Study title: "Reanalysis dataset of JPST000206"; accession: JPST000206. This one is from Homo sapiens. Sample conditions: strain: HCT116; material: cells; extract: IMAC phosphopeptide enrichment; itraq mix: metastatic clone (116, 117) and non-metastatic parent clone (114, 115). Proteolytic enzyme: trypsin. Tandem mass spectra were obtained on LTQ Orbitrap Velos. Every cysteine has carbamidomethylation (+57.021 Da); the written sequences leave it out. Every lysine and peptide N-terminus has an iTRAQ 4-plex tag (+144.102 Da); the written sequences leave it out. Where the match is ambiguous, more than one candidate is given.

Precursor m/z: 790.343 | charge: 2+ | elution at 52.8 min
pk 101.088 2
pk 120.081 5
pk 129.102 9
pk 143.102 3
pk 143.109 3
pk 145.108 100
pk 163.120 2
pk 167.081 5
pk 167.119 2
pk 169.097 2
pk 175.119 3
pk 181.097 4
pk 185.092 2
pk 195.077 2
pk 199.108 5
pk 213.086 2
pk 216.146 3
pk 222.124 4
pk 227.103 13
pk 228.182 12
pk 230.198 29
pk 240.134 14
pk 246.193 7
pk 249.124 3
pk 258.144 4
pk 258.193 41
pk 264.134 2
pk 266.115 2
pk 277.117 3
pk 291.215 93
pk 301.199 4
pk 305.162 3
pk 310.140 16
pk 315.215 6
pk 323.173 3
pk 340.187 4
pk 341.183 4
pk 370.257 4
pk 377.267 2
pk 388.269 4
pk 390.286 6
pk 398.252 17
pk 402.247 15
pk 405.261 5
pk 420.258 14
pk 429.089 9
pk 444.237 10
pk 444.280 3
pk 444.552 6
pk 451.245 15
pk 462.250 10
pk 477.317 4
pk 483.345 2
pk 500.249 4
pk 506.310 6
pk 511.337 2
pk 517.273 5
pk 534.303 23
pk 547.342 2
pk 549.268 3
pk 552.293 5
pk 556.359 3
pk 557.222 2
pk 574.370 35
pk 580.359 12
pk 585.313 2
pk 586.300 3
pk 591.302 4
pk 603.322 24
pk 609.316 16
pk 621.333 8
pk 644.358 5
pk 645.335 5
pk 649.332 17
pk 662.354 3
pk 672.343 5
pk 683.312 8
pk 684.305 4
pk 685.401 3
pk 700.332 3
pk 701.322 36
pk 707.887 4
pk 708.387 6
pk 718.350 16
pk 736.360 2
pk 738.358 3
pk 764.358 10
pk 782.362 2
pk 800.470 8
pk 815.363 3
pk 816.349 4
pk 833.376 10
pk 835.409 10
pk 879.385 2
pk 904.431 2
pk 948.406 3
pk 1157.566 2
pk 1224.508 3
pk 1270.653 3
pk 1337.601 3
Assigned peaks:
mz,ion
291.215,y1
420.258,y2
258.193,b1
405.261,b2
534.303,b3
649.332,b4
764.358,b5
879.385,b6
402.247,y2-H2O
517.273,y3-NH3
603.322,y4-H3PO4
718.350,y5-H3PO4
833.376,y6-H3PO4
1224.508,y9-H3PO4
948.406,b7-H3PO4
230.198,a1
377.267,a2
506.310,a3
621.333,a4
736.360,a5
249.124,FE-CO internal
277.117,FE internal
120.081,immonium F
145.108,intact tag
Interpretation: LFEDDDS[+79.9663]NEK
Match probability: 0.99
PTMs: phosphorylation on S7 | Intensity explained: 49% | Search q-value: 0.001 | Protein: 17S U2 SnRNP complex component HTATSF1 (HTATSF1, O43719) | Position in protein: 696-705